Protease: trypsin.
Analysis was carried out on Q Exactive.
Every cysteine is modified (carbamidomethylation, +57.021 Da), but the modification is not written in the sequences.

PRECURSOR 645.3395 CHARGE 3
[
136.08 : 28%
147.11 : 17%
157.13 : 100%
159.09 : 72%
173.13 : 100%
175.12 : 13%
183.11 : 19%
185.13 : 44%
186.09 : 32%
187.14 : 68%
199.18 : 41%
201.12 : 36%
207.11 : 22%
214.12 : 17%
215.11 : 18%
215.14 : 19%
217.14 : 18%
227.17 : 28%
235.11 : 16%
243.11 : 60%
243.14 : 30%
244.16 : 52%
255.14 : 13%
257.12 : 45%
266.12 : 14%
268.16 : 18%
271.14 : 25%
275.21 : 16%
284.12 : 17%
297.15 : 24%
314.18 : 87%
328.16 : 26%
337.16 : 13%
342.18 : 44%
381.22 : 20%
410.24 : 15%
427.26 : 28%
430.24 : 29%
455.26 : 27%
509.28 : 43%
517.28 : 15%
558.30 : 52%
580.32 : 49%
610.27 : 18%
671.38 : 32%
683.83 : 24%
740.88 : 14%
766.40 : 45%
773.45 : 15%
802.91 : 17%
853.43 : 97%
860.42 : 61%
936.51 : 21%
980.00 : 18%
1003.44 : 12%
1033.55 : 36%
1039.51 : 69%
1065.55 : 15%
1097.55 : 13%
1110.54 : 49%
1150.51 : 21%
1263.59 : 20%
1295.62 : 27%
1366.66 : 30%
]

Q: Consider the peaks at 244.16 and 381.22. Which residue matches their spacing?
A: The spacing comes out at 137.06. That corresponds to histidine (H), residue mass 137.06.

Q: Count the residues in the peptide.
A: Length: 20 residues.

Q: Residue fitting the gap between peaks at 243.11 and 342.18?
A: A difference of 99.07 is observed; it matches valine (V), residue mass 99.07.

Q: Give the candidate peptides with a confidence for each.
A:
1) AGGGVLIAGQAWSWAGAHPK	confident

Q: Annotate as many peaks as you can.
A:
  147.11 y1
  244.16 y2
  381.22 y3
  509.28 y5
  255.14 y5²⁺
  580.32 y6
  766.40 y7
  853.43 y8
  1039.51 y9
  1110.54 y10
  1295.62 y12
  1366.66 y13
  683.83 y13²⁺
  186.09 b3
  243.11 b4
  342.18 b5
  455.26 b6
  215.11 a4
  314.18 a5
  427.26 a6
  214.12 int GGV
  257.12 int AGQ
  266.12 int GAH
  271.14 int GGGV
  328.16 int AGQA
  337.16 int AGAH
  159.09 imm W

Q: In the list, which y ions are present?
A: y1, y2, y3, y5, y6, y7, y8, y9, y10, y12 and y13.

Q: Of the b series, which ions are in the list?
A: b3, b4, b5 and b6.

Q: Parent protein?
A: Si:ch211-210b2.2 (LOC115569421, A0A671THX7), residues 153 to 172.